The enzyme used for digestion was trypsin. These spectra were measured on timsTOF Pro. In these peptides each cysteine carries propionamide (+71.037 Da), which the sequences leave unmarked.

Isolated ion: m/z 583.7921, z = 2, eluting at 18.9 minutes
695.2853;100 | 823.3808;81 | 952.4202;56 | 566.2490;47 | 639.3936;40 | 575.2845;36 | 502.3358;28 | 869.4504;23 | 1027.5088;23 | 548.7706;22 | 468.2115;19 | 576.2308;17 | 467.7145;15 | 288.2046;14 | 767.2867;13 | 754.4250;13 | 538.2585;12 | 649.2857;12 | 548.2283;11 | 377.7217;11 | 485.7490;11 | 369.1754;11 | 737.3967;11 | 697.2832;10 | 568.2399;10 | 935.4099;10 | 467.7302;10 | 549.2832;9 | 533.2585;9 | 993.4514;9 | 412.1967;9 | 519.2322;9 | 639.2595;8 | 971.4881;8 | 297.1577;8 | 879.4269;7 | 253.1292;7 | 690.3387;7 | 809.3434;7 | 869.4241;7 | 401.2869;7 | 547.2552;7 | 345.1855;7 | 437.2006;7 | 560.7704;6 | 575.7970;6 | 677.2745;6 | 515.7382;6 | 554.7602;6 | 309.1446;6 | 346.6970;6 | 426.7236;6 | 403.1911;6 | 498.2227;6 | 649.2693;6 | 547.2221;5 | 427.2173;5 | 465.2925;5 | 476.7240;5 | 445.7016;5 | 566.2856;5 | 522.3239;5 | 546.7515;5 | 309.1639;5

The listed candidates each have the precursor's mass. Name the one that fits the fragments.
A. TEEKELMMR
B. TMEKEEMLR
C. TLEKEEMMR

The answer is TLEKEEMMR, option C.

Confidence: 0.90
Assignments:
mz,ion
403.1911,y6-H2O^2+
412.1967,y6^2+
437.2006,y3
467.7145,y7-H2O^2+
476.7240,y7^2+
533.2585,y8^2+
548.2283,y4-H2O
566.2490,y4
677.2745,y5-H2O
695.2853,y5
823.3808,y6
935.4099,y7-NH3
952.4202,y7